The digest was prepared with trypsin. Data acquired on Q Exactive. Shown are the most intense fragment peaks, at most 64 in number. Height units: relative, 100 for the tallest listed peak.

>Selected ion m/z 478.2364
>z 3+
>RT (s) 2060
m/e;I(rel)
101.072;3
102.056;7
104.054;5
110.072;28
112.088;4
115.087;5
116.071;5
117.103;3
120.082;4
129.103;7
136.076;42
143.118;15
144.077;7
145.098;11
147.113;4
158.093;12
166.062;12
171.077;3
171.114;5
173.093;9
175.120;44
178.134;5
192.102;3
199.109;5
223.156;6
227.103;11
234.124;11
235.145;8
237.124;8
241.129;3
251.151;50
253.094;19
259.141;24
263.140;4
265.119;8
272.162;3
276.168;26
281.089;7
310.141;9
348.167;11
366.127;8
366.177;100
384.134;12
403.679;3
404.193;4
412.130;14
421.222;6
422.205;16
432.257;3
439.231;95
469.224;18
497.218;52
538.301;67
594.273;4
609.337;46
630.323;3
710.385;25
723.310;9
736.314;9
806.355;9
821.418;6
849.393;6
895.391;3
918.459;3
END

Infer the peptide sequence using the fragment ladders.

Precursor: m/z 478.2364; charge: 3+; neutral mass: 1431.687 Da.

y series, read from the C-terminus, starting from water plus a proton (19.018):
y1 175.120: +156.102 = R
y2 276.168: +101.048 = T
y3 439.231: +163.063 = Y
y4 538.301: +99.070 = V
y5 609.337: +71.036 = A
y6 710.385: +101.048 = T
Between the last y ion and the whole peptide (MH+): 722.31 = an unassigned stretch

b series (read from the N-terminus; start 1.007, a proton):
b2 251.151: +250.144 = possibly H + L/I (order not shown)
b3 366.177: +115.026 = D
b4 497.218: +131.041 = M
b5 594.273: +97.055 = P
b6 723.310: +129.037 = E

Sequence with mass gaps: <gap 250.144>DMPETAVYTR.

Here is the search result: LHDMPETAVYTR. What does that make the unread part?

LH accounts for the 250.144 gap (calc. 250.143).
Calculated mass 1431.682 Da; observed 1431.687 Da.

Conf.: firm, 99%
Identified fragments: 102.056 Imm-E, 104.054 Imm-M, 110.072 Imm-H, 112.088 Imm-R-NH3, 136.076 Imm-Y, 143.118 int AV-CO, 145.098 int TA-CO, 158.093 y(1)-NH3+, 171.114 int AV, 173.093 int TA, 175.120 y(1)+, 199.109 int PE-CO, 223.156 a(2)+, 227.103 int PE, 235.145 int VY-CO, 237.124 int YT-CO, 251.151 b(2)+, 253.094 int HD, 259.141 y(2)-NH3+, 263.140 int VY, 265.119 int YT, 272.162 int TAV, 276.168 y(2)+, 348.167 b(3)-H2O+, 366.177 b(3)+, 384.134 int HDM, 403.679 b(7)-H2O++, 421.222 y(3)-H2O+, 422.205 y(3)-NH3+, 439.231 y(3)+, 469.224 a(4)+, 497.218 b(4)+, 538.301 y(4)+, 594.273 b(5)+, 609.337 y(5)+, 710.385 y(6)+, 723.310 b(6)+, 806.355 b(7)-H2O+, 821.418 y(7)-H2O+